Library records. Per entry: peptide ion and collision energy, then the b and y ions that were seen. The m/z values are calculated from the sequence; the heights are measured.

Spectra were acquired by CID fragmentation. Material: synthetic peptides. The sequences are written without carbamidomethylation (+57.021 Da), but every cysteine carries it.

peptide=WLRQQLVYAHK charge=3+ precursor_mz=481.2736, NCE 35
1) {147.113, 32} "y1"
2) {259.640, 52} "y4^2+"
3) {284.172, 85} "y2"
4) {292.669, 38} "b4^2+"
5) {300.171, 95} "b2"
6) {309.174, 72} "y5^2+"
7) {355.209, 98} "y3"
8) {356.698, 209} "b5^2+"
9) {365.716, 46} "y6^2+"
10) {413.240, 614} "b6^2+"
11) {429.745, 7} "y7^2+"
12) {456.272, 105} "b3"
13) {462.774, 440} "b7^2+"
14) {518.272, 1000} "y4"
15) {544.306, 46} "b8^2+"
16) {571.825, 557} "y9^2+"
17) {579.825, 17} "b9^2+"
18) {617.341, 774} "y5"
19) {628.367, 745} "y10^2+"
20) {648.354, 317} "b10^2+"
21) {712.389, 182} "b5"
22) {730.425, 131} "y6"
23) {825.473, 147} "b6"
24) {858.483, 8} "y7"
25) {924.541, 34} "b7"
26) {986.542, 1} "y8"
27) {1087.605, 3} "b8"
28) {1142.643, 6} "y9"
29) {1158.642, 17} "b9"

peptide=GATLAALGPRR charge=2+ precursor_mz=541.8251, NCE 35
1) {175.119, 256} "y1"
2) {230.114, 164} "b3"
3) {299.693, 66} "y5^2+"
4) {331.220, 9} "y2"
5) {335.211, 67} "y6^2+"
6) {343.198, 38} "b4"
7) {370.730, 119} "y7^2+"
8) {414.235, 77} "b5"
9) {427.272, 163} "y8^2+"
10) {428.273, 84} "y3"
11) {454.769, 1000} "b10^2+"
12) {477.796, 237} "y9^2+"
13) {485.272, 364} "b6"
14) {485.294, 364} "y4"
15) {513.314, 127} "y10^2+"
16) {598.356, 212} "b7"
17) {598.378, 212} "y5"
18) {655.377, 29} "b8"
19) {669.415, 156} "y6"
20) {740.453, 152} "y7"
21) {752.430, 7} "b9"
22) {853.537, 27} "y8"
23) {908.531, 715} "b10"
24) {954.584, 53} "y9"
25) {1025.621, 1} "y10"

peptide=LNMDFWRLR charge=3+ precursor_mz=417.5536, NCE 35
1) {175.119, 7} "y1"
2) {222.656, 15} "y3^2+"
3) {228.134, 290} "b2"
4) {288.203, 8} "y2"
5) {315.695, 78} "y4^2+"
6) {359.175, 23} "b3"
7) {444.304, 1} "y3"
8) {474.202, 37} "b4"
9) {482.229, 2} "b7^2+"
10) {538.771, 2} "b8^2+"
11) {569.285, 1000} "y8^2+"
12) {621.270, 2} "b5"
13) {630.383, 1} "y4"
14) {777.452, 1} "y5"
15) {807.349, 1} "b6"
16) {892.479, 1} "y6"
17) {963.451, 1} "b7"

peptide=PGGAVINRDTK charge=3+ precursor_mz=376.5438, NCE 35
1) {147.113, 33} "y1"
2) {155.081, 41} "b2"
3) {212.103, 56} "b3"
4) {248.160, 1000} "y2"
5) {260.148, 1} "y4^2+"
6) {283.140, 89} "b4"
7) {317.169, 6} "y5^2+"
8) {363.187, 6} "y3"
9) {382.208, 80} "b5"
10) {383.222, 30} "b8^2+"
11) {423.246, 18} "y7^2+"
12) {440.735, 68} "b9^2+"
13) {458.764, 22} "y8^2+"
14) {487.275, 129} "y9^2+"
15) {491.259, 23} "b10^2+"
16) {495.293, 20} "b6"
17) {515.786, 271} "y10^2+"
18) {519.289, 4} "y4"
19) {609.336, 3} "b7"
20) {633.331, 19} "y5"
21) {746.416, 12} "y6"
22) {765.437, 1} "b8"
23) {845.484, 2} "y7"